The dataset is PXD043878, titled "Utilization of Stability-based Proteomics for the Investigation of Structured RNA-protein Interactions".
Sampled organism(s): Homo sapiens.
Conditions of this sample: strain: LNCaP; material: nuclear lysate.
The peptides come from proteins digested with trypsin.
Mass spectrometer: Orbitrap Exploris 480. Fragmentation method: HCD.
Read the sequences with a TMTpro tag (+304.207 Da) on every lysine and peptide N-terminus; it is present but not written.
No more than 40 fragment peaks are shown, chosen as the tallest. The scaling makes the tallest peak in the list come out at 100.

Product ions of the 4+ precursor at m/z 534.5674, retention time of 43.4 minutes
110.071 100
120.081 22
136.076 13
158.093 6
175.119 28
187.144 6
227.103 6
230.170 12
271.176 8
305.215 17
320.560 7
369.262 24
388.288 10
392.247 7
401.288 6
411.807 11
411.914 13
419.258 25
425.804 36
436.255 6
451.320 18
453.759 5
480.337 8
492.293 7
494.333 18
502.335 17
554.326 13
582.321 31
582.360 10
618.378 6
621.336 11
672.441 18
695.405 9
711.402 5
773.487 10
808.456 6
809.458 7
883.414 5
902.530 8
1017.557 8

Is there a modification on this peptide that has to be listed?
No, none to report.

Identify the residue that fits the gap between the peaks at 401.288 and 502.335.
The spacing of 101.047 matches threonine (T), whose residue mass is 101.048.

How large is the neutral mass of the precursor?
2134.240 Da, i.e. (m/z − 1.00728) × 4.

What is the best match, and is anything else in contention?
* KIHMDETGLTILR [0.99]

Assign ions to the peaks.
Imm-H 110.071
y1-17 158.093
y1 175.119
y2-17 271.176
whole tag 305.215
b1(2+) 369.262
y3 401.288
b5(3+) 411.914
b2(2+) 425.804
b3(2+) 494.333
y4 502.335
y6 672.441
y7 773.487
b9-18(2+) 808.456
y8 902.530
y9 1017.557